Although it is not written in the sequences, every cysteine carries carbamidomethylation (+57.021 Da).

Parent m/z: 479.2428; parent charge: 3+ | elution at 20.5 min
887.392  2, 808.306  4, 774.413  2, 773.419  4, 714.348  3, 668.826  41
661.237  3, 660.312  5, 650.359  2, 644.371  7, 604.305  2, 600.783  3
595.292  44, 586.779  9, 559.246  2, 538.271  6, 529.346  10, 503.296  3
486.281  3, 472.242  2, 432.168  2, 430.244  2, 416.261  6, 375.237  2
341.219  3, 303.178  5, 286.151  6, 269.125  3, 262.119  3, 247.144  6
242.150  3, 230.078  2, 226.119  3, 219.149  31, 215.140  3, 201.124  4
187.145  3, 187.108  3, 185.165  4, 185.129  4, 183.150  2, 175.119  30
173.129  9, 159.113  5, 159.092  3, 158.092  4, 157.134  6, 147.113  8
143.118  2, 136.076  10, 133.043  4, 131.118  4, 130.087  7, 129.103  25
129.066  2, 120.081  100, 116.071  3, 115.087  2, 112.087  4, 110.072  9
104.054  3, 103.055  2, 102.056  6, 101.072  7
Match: VFNDCRDIIQR, probability 0.99
Modified residues: only the fixed ones
Intensity explained: 66%
Cleavages seen: 8 of 10
Neutral mass: 1434.707 Da
Fragment annotation: 101.072 is immonium Q | 112.087 is immonium R-NH3 | 120.081 is immonium F | 133.043 is immonium C(cam) | 158.092 is y1-NH3 | 175.119 is y1 | 219.149 is a2 | 230.078 is int ND | 242.150 is int IQ | 247.144 is b2 | 262.119 is int FN | 286.151 is y2-NH3 | 303.178 is y2 | 416.261 is y3 | 432.168 is int DCR | 472.242 is y7-NH3²⁺ | 529.346 is y4 | 538.271 is y8²⁺ | 586.779 is y9-NH3²⁺ | 595.292 is y9²⁺ | 644.371 is y5 | 660.312 is y10-NH3²⁺ | 668.826 is y10²⁺

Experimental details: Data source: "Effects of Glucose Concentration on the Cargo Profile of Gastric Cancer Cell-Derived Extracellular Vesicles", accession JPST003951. The biological material was derived from Mus musculus. EVs isolated from conditioned media of GAN-KP cells; proteins analysed by LC-MS/MS on a Q Exactive and searched against SwissProt Mus musculus. Sample conditions: strain: GAN-KP gastric cancer cells; material: extracellular vesicles from conditioned medium. Digestion enzyme: trypsin. The mass spectrometer was Q Exactive.